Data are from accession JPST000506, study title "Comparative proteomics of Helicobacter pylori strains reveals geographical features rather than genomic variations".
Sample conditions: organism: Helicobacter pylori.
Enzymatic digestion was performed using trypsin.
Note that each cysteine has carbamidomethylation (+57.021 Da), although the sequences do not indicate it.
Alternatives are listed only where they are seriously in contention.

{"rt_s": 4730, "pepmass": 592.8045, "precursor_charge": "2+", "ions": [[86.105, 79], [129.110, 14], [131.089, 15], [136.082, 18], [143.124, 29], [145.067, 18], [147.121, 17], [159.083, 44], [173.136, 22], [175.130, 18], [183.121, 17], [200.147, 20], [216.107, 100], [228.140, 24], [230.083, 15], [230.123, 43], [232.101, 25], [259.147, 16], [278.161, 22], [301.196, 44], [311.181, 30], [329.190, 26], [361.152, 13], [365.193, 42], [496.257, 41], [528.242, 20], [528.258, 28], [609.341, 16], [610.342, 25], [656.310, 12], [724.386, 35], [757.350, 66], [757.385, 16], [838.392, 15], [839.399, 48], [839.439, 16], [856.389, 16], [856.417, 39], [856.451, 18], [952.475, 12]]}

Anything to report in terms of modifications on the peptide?
No, none.

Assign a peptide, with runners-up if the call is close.
TGGIVTQYSMK
Probability: 0.99
Could also be: none in contention

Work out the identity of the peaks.
278.161 y2
365.193 y3
528.242 y4
656.310 y5
757.350 y6
856.417 y7
329.190 b4
838.392 y7-H2O
839.399 y7-NH3
952.475 y8-NH3
311.181 b4-H2O

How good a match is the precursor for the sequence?
m/z (calc) = 592.8026; error = +3.2 ppm.

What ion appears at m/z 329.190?
m/z 329.190 = b4; the first 4 residues (TGGI), charge 1+.

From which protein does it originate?
DNA polymerase III subunit alpha (dnaE, P56157, Helicobacter pylori), residues 569 to 579.